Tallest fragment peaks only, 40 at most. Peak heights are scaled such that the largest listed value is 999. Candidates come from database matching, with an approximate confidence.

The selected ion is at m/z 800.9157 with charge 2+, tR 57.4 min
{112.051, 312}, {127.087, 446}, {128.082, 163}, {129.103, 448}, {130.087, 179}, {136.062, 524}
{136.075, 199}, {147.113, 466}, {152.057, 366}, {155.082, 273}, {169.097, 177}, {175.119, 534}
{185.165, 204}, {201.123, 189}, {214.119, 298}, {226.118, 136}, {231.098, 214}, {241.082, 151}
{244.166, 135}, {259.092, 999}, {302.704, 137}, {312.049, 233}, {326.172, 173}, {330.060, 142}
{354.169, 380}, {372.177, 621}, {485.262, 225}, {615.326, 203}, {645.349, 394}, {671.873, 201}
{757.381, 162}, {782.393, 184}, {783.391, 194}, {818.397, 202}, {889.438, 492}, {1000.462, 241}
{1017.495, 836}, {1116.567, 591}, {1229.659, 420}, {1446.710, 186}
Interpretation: EEILVQAEQEREK
Assignment confidence: 0.99
Molecular formula: C67H113N19O26; Monoisotopic mass: 1599.8104 Da; Mass error: +4.0 ppm; Matched intensity: 54%; From protein: Guanine nucleotide-binding protein-like 3 homolog (nst-1, Q21086); Protein's organism: Caenorhabditis elegans
Matched peaks:
{112.051, 312} = n/a, {127.087, 446} = n/a, {128.082, 163} = n/a, {129.103, 448} = y_1-18, {130.087, 179} = y_1-17, {136.062, 524} = n/a
{136.075, 199} = n/a, {147.113, 466} = y_1, {152.057, 366} = n/a, {155.082, 273} = n/a, {169.097, 177} = n/a, {175.119, 534} = n/a
{185.165, 204} = n/a, {201.123, 189} = n/a, {214.119, 298} = n/a, {226.118, 136} = n/a, {231.098, 214} = a_2, {241.082, 151} = b_2-18
{244.166, 135} = n/a, {259.092, 999} = b_2, {302.704, 137} = n/a, {312.049, 233} = n/a, {326.172, 173} = n/a, {330.060, 142} = n/a
{354.169, 380} = b_3-18, {372.177, 621} = b_3, {485.262, 225} = b_4, {615.326, 203} = y_10^2, {645.349, 394} = n/a, {671.873, 201} = y_11^2
{757.381, 162} = n/a, {782.393, 184} = n/a, {783.391, 194} = n/a, {818.397, 202} = y_6, {889.438, 492} = y_7, {1000.462, 241} = y_8-17
{1017.495, 836} = y_8, {1116.567, 591} = y_9, {1229.659, 420} = y_10, {1446.710, 186} = n/a

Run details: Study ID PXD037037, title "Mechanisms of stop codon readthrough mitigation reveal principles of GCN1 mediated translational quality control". The study covers Caenorhabditis elegans and Homo sapiens. The study examines how metazoan cells clear proteins made by stop codon readthrough into the 3′UTR, involving the BAG6 chaperone complex and the ribosome collision sensor GCN1. Proteomics covers affinity pull-downs (GFP-Trap interactome and mRNA pull-down of a YFP reporter) from C. elegans and samples from human HEK293 cells. The proteins were cleaved with trypsin. Spectra from Q Exactive HF, fragmentation method HCD.